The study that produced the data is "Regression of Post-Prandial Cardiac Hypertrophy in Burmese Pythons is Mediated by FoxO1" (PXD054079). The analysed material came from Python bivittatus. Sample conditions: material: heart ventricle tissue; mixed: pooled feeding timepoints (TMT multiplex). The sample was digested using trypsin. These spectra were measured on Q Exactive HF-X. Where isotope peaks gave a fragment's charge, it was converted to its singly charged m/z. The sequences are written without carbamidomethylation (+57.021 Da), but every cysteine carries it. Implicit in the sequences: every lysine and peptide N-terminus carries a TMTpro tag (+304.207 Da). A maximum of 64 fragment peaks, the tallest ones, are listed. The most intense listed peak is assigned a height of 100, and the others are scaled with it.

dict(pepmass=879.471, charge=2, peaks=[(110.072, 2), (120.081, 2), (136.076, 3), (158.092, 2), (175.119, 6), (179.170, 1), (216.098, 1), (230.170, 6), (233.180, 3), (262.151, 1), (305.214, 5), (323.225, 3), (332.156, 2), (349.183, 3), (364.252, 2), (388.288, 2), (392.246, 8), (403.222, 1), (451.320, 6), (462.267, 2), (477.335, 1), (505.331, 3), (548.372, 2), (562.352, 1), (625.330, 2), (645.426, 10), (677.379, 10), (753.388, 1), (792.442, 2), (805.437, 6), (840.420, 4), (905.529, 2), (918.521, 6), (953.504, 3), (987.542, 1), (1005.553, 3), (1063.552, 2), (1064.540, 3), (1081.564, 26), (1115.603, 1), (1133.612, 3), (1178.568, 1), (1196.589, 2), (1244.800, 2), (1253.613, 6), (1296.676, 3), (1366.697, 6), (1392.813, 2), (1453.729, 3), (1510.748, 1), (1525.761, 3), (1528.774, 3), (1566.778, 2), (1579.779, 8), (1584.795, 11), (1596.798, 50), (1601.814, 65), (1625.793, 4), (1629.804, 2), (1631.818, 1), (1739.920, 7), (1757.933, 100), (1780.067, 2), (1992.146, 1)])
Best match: SLGDQLSQYLSSR
Estimated probability: 99%
Elemental formula: C69[13C]7H125N19[15N]2O26 | Explained intensity: 52% | Cleavages seen: 12 of 12 | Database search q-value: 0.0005 | Species: Python bivittatus
Matched peaks: [(136.076, "immonium Y"), (158.092, "y1-NH3"), (175.119, "y1"), (262.151, "y2"), (305.214, "cleaved tag"), (332.156, "y3-NH3"), (349.183, "y3"), (364.252, "a1"), (392.246, "b1"), (462.267, "y4"), (477.335, "a2"), (505.331, "b2"), (562.352, "b3"), (625.330, "y5"), (677.379, "b4"), (753.388, "y6"), (805.437, "b5"), (840.420, "y7"), (918.521, "b6"), (953.504, "y8"), (987.542, "b7-H2O"), (1005.553, "b7"), (1063.552, "y9-H2O"), (1064.540, "y9-NH3"), (1081.564, "y9"), (1115.603, "b8-H2O"), (1133.612, "b8"), (1196.589, "y10"), (1253.613, "y11"), (1296.676, "b9"), (1366.697, "y12"), (1757.933, "precursor")]